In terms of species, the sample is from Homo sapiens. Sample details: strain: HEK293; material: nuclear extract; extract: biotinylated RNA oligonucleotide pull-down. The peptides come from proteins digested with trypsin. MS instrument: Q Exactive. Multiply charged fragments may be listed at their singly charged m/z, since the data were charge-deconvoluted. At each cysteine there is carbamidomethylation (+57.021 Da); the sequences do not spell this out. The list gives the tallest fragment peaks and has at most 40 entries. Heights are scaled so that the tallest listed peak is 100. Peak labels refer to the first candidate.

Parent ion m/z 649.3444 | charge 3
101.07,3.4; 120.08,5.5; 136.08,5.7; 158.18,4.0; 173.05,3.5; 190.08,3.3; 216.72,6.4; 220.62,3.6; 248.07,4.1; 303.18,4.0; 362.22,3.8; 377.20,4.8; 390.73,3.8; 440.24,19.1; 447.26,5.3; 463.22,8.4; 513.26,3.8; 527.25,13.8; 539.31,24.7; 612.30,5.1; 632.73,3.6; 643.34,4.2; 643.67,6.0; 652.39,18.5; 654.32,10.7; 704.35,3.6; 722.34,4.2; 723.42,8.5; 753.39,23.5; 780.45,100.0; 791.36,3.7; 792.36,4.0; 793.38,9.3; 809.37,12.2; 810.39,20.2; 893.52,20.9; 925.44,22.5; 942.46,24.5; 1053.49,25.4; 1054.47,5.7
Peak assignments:
y7	780.45
b10	1053.49
y4	539.31
b7	753.39
b9	925.44
y8	893.52
y3	440.24
y5	652.39
b10^2	527.25
b6	654.32
b8-17	793.38
y6	723.42
b9^2	463.22
p-17^3	643.67
y8^2	447.26
b12^2	612.30
b7^2	377.20
p-18^3	643.34
y2	303.18
y6^2	362.22
y7^2	390.73
y3^2	220.62
DG internal	173.05
Imm-Q	101.07
Candidate: RPLDDGVGN[Deamidated]QLGALVHQR (98%)
PTMs: deamidation on N9
Explained intensity: 76%
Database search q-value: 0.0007
Protein: Far upstream element-binding protein 3 (FUBP3, Q96I24)
Position in protein: 58-75
Organism: Homo sapiens
Observed mass: 1945.011 Da
Order taken from the database: R1-G6, G8-N9, Q17-R18